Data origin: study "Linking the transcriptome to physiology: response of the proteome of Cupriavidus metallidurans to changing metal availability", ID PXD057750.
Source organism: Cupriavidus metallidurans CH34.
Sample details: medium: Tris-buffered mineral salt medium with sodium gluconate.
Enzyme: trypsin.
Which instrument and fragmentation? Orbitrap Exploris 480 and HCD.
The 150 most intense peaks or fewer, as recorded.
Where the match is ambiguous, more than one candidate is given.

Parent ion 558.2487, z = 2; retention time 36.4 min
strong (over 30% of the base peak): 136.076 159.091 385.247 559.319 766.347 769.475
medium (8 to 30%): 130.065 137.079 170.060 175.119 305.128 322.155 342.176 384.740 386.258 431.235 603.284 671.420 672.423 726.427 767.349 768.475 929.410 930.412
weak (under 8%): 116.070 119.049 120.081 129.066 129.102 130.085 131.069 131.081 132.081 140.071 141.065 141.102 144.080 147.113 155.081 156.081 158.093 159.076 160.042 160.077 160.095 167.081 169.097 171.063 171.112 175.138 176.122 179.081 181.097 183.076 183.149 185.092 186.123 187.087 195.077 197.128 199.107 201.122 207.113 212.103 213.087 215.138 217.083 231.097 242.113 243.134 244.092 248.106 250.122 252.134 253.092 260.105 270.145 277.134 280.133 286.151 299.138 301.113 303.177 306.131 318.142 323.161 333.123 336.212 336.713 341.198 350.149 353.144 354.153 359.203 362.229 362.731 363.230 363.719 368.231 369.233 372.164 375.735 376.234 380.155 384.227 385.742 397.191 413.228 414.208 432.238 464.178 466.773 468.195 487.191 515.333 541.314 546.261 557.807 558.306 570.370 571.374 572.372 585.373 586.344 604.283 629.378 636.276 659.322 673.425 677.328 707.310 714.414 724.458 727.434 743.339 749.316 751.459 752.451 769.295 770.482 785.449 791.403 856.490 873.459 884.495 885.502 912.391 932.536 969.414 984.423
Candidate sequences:
1. WYYGDQQR, very high
PTMs: none; Calculated monoisotopic mass: 1114.4832 Da; Precursor error: -0.3 ppm; Explained intensity: 36%; Backbone bonds with an ion: 7 of 7; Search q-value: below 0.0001; Protein: Trigger factor (tig, Q1LM61); Residues: 402-409; Taxon: Cupriavidus metallidurans; Neutral mass: 1114.483 Da; Residues the ladder does not order: none
Explained peaks: 175.119 is y1 | 303.177 is y2 | 431.235 is y3 | 546.261 is y4 | 603.284 is y5 | 766.347 is y6 | 929.410 is y7 | 350.149 is b2 | 158.093 is y1-NH3 | 286.151 is y2-NH3 | 413.228 is y3-H2O | 414.208 is y3-NH3 | 749.316 is y6-NH3 | 912.391 is y7-NH3 | 322.155 is a2 | 301.113 is int(GDQ) | 464.178 is int(YGDQ) | 136.076 is immonium Y | 159.091 is immonium W | 137.079 is immonium Y M+1 | 160.095 is immonium W M+1 | 176.122 is y1 M+1 | 323.161 is a2 M+1 | 432.238 is y3 M+1 | 604.283 is y5 M+1 | 767.349 is y6 M+1 | 930.412 is y7 M+1